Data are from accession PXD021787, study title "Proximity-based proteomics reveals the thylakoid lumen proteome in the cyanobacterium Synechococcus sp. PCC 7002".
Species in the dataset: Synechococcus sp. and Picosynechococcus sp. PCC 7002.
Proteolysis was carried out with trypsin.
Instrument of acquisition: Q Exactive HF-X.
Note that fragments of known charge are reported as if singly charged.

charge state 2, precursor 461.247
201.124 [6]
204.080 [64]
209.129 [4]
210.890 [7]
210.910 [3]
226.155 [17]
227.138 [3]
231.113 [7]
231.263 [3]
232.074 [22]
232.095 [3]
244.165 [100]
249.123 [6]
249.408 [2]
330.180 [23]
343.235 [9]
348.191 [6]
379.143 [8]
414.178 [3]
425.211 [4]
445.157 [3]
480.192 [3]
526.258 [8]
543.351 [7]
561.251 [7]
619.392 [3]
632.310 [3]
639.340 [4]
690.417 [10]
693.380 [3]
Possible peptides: {"C(cam)AFTVVPK": 0.99}
Cleavages seen: 5 of 7; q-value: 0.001; Protein match: LL-diaminopimelate aminotransferase (dapL, B1XKF6); Protein positions: 258-265; Order not shown by the fragments: C1-A2, P7-K8
Assigned peaks:
201.124 [6] <internal TV>
204.080 [64] <a2>
209.129 [4] <?>
210.890 [7] <?>
210.910 [3] <?>
226.155 [17] <y2-H2O>
227.138 [3] <y2-NH3>
231.113 [7] <internal FT-H2O>
231.263 [3] <?>
232.074 [22] <b2>
232.095 [3] <?>
244.165 [100] <y2>
249.123 [6] <internal FT>
249.408 [2] <?>
330.180 [23] <internal FTV-H2O>
343.235 [9] <y3>
348.191 [6] <internal FTV>
379.143 [8] <b3>
414.178 [3] <?>
425.211 [4] <?>
445.157 [3] <?>
480.192 [3] <b4>
526.258 [8] <?>
543.351 [7] <y5>
561.251 [7] <b5-H2O>
619.392 [3] <?>
632.310 [3] <?>
639.340 [4] <?>
690.417 [10] <y6>
693.380 [3] <?>